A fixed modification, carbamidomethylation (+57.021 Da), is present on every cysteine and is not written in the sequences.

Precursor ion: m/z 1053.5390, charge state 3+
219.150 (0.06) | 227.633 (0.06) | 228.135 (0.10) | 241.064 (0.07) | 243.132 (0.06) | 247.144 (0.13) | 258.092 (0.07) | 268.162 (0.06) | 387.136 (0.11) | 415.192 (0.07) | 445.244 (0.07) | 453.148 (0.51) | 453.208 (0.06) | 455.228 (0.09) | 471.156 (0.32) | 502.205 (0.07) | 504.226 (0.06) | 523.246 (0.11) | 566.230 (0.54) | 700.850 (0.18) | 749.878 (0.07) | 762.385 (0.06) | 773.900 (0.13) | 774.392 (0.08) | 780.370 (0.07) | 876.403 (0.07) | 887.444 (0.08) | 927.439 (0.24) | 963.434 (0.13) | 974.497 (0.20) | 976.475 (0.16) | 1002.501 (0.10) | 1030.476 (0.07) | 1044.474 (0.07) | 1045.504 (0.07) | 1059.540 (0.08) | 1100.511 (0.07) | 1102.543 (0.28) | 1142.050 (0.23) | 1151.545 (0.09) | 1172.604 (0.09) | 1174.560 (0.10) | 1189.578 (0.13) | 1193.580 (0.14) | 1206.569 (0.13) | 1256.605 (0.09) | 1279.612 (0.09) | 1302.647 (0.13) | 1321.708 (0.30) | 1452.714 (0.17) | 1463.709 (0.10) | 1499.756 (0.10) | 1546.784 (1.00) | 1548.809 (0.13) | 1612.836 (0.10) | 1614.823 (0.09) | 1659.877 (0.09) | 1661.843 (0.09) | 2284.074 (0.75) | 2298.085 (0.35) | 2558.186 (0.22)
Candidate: DDTKPMFQPLNLVIPFTVQQGELSGEVR [0.90]
PTMs: none | Precursor mass error: -5.3 ppm | Protein's organism: Danio rerio
Fragment ions: 1546.784 y14 | 1102.543 y10 | 974.497 y9 | 700.850 b12(2+) | 963.434 b8 | 1302.647 y12 | 773.900 y14(2+) | 1499.756 b13 | 1612.836 b14 | 1659.877 y15 | 445.244 internal PFTV | 504.226 internal PMFQ

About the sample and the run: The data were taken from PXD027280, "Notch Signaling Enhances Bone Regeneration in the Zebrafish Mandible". The biological source of the sample is Danio rerio. Sample conditions: material: regenerating mandible tissue. The protease here was trypsin. Recorded on Q Exactive HF. Peaks come from MaxQuant's processed lists, in which most multiply charged fragments are given as 1+.